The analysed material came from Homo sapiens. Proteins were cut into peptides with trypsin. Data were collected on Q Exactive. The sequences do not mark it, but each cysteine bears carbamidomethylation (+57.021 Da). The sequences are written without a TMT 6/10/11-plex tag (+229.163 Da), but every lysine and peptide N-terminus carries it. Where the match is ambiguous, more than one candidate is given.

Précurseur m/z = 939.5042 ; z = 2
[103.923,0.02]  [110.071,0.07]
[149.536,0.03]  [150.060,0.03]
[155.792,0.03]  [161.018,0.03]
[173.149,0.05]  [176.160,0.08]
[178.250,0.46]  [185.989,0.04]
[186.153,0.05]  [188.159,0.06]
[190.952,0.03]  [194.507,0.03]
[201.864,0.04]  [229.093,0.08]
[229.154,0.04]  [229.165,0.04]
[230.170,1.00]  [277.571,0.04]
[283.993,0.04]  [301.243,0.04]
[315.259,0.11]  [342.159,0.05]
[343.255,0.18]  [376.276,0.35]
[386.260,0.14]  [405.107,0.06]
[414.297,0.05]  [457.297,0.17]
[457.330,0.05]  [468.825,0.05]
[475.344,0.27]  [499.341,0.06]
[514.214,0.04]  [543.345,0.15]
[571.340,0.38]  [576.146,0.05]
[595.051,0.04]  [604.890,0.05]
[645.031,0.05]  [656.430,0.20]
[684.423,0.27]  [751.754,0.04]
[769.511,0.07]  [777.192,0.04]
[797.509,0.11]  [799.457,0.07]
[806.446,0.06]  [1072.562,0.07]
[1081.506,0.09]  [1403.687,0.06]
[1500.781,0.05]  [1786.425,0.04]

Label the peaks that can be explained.
| m/z | ion |
|---|---|
| 376.276 | y1 +K |
| 475.344 | y2 +V |
| 806.446 | y5 +ESD |
| 1081.506 | y7 +CD |
| 343.255 | b1 +L |
| 457.297 | b2 +N |
| 571.340 | b3 +N |
| 684.423 | b4 +L |
| 797.509 | b5 +I |
| 1072.562 | b7 +CD |
| 457.330 | y2-H2O |
| 315.259 | a1 |
| 543.345 | a3 |
| 656.430 | a4 |
| 769.511 | a5 |
| 405.107 | int(CDE) |
| 230.170 | cleaved tag |

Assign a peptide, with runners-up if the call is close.
LNNLICDESDVK
Estimated probability: 99%

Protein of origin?
Elongator complex protein 4 (ELP4, Q96EB1), residues 356 to 367.